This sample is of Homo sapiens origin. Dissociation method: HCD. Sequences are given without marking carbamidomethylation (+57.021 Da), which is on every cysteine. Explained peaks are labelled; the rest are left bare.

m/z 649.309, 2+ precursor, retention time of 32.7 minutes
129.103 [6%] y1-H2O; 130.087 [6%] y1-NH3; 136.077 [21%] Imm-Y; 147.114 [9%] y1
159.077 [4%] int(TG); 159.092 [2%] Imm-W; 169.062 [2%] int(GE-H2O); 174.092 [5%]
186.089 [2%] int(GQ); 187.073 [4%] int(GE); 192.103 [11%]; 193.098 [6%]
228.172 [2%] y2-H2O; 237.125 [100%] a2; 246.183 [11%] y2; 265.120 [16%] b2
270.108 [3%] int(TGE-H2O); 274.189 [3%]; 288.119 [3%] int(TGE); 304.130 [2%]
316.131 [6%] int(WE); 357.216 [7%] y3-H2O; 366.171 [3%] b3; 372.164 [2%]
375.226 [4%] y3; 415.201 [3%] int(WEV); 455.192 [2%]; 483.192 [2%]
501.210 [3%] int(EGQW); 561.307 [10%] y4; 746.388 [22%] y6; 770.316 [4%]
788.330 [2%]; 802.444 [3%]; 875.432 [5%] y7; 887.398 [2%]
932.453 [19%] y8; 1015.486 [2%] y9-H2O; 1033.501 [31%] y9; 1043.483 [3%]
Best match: TYTGEGQWEVK (0.99)
Bond coverage: 8 of 10
Precursor neutral mass: 1296.603 Da
Residues whose order the peaks leave open: T1-Y2, G6-Q7